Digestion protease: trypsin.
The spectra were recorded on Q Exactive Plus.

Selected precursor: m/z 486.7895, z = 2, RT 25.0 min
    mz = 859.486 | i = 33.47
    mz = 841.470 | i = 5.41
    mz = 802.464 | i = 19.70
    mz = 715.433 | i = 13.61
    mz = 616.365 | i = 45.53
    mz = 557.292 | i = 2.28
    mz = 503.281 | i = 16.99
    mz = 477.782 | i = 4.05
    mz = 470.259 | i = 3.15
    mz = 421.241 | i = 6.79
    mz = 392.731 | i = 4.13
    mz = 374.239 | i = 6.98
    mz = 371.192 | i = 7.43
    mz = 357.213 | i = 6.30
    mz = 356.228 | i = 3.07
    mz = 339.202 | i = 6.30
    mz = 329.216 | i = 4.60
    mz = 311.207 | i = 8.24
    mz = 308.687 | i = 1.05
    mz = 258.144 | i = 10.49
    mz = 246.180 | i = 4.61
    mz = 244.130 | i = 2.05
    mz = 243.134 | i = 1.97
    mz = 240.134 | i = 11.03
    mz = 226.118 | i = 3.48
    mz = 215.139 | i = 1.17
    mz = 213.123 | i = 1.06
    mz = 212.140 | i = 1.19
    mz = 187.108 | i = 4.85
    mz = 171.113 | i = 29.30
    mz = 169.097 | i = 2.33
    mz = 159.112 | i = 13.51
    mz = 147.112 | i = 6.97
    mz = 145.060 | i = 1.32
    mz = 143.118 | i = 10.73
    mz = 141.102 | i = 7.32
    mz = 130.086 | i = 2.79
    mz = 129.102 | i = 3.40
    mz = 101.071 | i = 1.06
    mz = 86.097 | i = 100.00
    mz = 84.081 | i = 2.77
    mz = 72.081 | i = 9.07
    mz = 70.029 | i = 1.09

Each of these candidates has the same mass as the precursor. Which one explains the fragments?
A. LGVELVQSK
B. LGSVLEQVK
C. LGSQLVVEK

Choice B, LGSVLEQVK.

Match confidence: confident, 99%
Peak annotations: {"immonium L/I": 86.097, "y5": 616.365, "y8": 859.486, "b2": 171.113, "y7": 802.464, "y4": 503.281, "y6": 715.433, "SV-CO internal": 159.112, "b3-H2O": 240.134, "a2": 143.118, "b3": 258.144, "immonium V": 72.081, "LEQ internal": 371.192, "y3": 374.239, "y1": 147.112, "y8-H2O²⁺": 421.241, "b4-H2O": 339.202, "b4": 357.213, "y8-H2O": 841.470, "SV internal": 187.108, "y2": 246.180, "a4": 329.216, "y7-H2O²⁺": 392.731, "prec-H2O²⁺": 477.782, "GSV-H2O internal": 226.118, "y1-H2O": 129.102, "VLEQ internal": 470.259, "y3-H2O": 356.228, "y1-NH3": 130.086, "immonium K-NH3": 84.081, "SV-H2O internal": 169.097, "GSV internal": 244.130, "LE internal": 243.134, "GS internal": 145.060, "LE-CO internal": 215.139, "immonium Q": 101.071, "y5²⁺": 308.687}